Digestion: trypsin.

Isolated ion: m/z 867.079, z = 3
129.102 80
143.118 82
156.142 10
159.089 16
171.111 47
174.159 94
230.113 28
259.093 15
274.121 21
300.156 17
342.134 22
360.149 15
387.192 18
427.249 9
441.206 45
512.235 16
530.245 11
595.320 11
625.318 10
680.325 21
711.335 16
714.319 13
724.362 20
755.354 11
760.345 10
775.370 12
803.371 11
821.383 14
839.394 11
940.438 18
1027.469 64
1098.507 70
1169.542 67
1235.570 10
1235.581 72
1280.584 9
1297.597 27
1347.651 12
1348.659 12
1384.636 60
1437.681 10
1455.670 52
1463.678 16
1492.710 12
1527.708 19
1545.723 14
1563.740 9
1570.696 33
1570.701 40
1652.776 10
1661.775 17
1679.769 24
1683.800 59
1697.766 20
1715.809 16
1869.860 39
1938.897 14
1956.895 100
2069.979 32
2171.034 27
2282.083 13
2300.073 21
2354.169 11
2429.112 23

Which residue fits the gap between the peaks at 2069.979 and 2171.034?
A gap of 101.055 fits threonine (T), residue mass 101.048.

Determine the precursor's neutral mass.
(m/z − 1.00728) × 3 = 2598.215 Da.

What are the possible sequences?
AVEETISWLDASQAASTDEYKER
Conf.: very high, 99%

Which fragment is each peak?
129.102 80 unassigned
143.118 82 a2
156.142 10 unassigned
159.089 16 unassigned
171.111 47 b2
174.159 94 unassigned
230.113 28 int(AAS)
259.093 15 int(EE)
274.121 21 int(SW)
300.156 17 b3
342.134 22 unassigned
360.149 15 unassigned
387.192 18 unassigned
427.249 9 unassigned
441.206 45 unassigned
512.235 16 b5-H2O
530.245 11 b5
595.320 11 y4
625.318 10 b6-H2O
680.325 21 unassigned
711.335 16 unassigned
714.319 13 unassigned
724.362 20 y5
755.354 11 unassigned
760.345 10 unassigned
775.370 12 unassigned
803.371 11 unassigned
821.383 14 y6-H2O
839.394 11 y6
940.438 18 y7
1027.469 64 y8
1098.507 70 y9
1169.542 67 y10
1235.570 10 unassigned
1235.581 72 unassigned
1280.584 9 y11-NH3
1297.597 27 y11
1347.651 12 unassigned
1348.659 12 unassigned
1384.636 60 y12
1437.681 10 unassigned
1455.670 52 y13
1463.678 16 unassigned
1492.710 12 unassigned
1527.708 19 unassigned
1545.723 14 unassigned
1563.740 9 unassigned
1570.696 33 y14
1570.701 40 unassigned
1652.776 10 unassigned
1661.775 17 unassigned
1679.769 24 unassigned
1683.800 59 unassigned
1697.766 20 unassigned
1715.809 16 unassigned
1869.860 39 y16
1938.897 14 y17-H2O
1956.895 100 y17
2069.979 32 y18
2171.034 27 y19
2282.083 13 unassigned
2300.073 21 y20
2354.169 11 unassigned
2429.112 23 y21

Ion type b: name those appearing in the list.
b2, b3 and b5.

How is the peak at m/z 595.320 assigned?
Ion y4 is the peak at m/z 595.320: the last 4 residues (YKER), charge 1+.